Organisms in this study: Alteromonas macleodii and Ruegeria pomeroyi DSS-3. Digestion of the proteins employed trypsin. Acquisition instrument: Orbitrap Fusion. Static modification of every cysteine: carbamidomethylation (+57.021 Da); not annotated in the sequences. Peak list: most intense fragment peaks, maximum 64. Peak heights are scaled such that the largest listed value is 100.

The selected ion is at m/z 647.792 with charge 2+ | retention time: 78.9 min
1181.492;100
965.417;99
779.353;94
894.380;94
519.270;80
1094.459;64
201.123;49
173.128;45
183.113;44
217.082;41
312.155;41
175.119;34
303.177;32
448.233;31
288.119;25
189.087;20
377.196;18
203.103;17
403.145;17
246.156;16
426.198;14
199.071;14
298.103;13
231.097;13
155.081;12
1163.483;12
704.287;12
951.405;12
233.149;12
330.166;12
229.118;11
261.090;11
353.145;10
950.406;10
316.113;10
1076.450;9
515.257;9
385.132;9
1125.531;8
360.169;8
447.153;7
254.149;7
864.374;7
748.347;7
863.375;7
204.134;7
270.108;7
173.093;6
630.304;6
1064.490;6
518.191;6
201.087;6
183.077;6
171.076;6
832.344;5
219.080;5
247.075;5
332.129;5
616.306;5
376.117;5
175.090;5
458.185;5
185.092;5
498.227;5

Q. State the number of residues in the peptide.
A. 12 residues.

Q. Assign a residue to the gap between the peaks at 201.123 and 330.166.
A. The interval measures 129.043 and matches glutamate (E), residue mass 129.043.

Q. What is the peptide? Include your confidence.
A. ISEADMEAAMAR
Estimated probability: 99%

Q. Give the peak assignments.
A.
- 175.119: y(1)
- 246.156: y(2)
- 377.196: y(3)
- 448.233: y(4)
- 519.270: y(5)
- 779.353: y(7)
- 894.380: y(8)
- 965.417: y(9)
- 1094.459: y(10)
- 1181.492: y(11)
- 201.123: b(2)
- 330.166: b(3)
- 360.169: y(3)-NH3
- 630.304: y(6)-H2O
- 1076.450: y(10)-H2O
- 1163.483: y(11)-H2O
- 183.113: b(2)-H2O
- 312.155: b(3)-H2O
- 173.128: a(2)
- 173.093: internal EA-CO
- 183.077: internal EA-H2O
- 189.087: internal SE-CO
- 199.071: internal SE-H2O
- 201.087: internal EA
- 217.082: internal SE
- 219.080: internal DM-CO
- 247.075: internal DM
- 261.090: internal ME
- 270.108: internal SEA-H2O
- 288.119: internal SEA
- 298.103: internal EAD-H2O
- 316.113: internal EAD
- 332.129: internal MEA
- 376.117: internal DME
- 403.145: internal SEAD
- 447.153: internal EADM

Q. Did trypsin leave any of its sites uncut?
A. No missed sites.

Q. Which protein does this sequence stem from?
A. 3-hydroxybutyryl-CoA dehydrogenase (bhbD, Q5LVI4, Ruegeria pomeroyi), residues 59 to 70.

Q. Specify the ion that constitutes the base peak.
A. The signal at m/z 1181.492 corresponds to y(11), namely the last 11 residues (SEADMEAAMAR), charge 1+.